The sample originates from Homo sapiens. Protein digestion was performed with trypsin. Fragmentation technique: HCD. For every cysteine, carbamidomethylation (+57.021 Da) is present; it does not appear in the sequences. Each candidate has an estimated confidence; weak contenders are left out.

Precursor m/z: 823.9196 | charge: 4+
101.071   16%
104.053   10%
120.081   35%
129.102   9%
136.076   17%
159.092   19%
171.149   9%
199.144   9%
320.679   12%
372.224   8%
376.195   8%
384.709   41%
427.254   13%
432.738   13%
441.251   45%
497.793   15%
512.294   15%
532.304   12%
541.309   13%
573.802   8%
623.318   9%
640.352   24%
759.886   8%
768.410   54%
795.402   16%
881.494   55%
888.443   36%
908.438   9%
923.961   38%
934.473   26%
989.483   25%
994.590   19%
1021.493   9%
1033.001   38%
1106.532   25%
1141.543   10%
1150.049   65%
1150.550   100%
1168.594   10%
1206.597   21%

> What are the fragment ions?
1150.550 -> y_19^2 isotope; 1150.049 -> y_19^2; 881.494 -> b_7; 768.410 -> b_6; 441.251 -> b_7^2; 384.709 -> b_6^2; 923.961 -> y_15^2; 1033.001 -> y_17^2; 888.443 -> y_14^2; 120.081 -> imm(F); 989.483 -> y_16^2; 1106.532 -> y_18^2; 640.352 -> b_5; 1206.597 -> y_20^2; 159.092 -> imm(W); 136.076 -> imm(Y); 101.071 -> imm(Q); 795.402 -> y_13^2; 497.793 -> b_8^2; 512.294 -> b_4; 541.309 -> b_9^2; 432.738 -> b_7-17^2; 320.679 -> b_5^2; 532.304 -> b_9-18^2; 1168.594 -> y_9; 104.053 -> imm(M); 1141.543 -> y_19-17^2; 908.438 -> y_7; 129.102 -> y_1-18; 376.195 -> b_6-17^2; 372.224 -> y_3; 759.886 -> y_12^2

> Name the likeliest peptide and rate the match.
NRQLQQLISFSMAWANHVFLGCRYPQK
Certainty: 0.99

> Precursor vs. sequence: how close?
Since the calculated m/z is 823.9209, the error works out to -1.6 ppm.

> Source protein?
CDKN2A-interacting protein (CDKN2AIP, Q9NXV6), residues 69 to 95.

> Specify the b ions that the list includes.
b4, b5, b6, b7, b8 and b9.